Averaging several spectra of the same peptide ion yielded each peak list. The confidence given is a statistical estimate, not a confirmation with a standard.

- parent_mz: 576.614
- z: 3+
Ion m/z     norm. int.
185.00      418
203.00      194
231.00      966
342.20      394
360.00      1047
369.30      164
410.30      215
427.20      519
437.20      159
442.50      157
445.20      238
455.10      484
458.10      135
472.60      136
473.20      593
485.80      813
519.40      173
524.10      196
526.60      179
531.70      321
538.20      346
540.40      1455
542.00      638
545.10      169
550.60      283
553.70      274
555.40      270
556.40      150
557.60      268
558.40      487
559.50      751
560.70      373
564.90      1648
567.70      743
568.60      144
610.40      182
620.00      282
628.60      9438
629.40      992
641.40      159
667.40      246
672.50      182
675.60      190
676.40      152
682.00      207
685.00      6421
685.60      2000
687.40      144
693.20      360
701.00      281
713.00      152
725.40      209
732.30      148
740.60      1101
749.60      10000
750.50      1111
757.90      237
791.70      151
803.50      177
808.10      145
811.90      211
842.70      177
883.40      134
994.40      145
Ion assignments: 485.80 y8(2+) | 628.60 y11(2+) | 685.00 y12(2+) | 749.60 y13(2+) | 231.00 b2 | 360.00 b3 | 473.20 b4 | 740.60 y13-H2O(2+) | 455.10 b4-H2O
Best hit: DDEIDGISLC(+57.02)NLVHK
Estimated confidence: confident
Competing matches: none close
Calculated monoisotopic mass: 1726.8196 Da; Share of listed intensity explained: 61%

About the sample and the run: Organism: Schizosaccharomyces pombe. Peptide fragmentation: CID. Fragment tolerance: 0.5 m/z.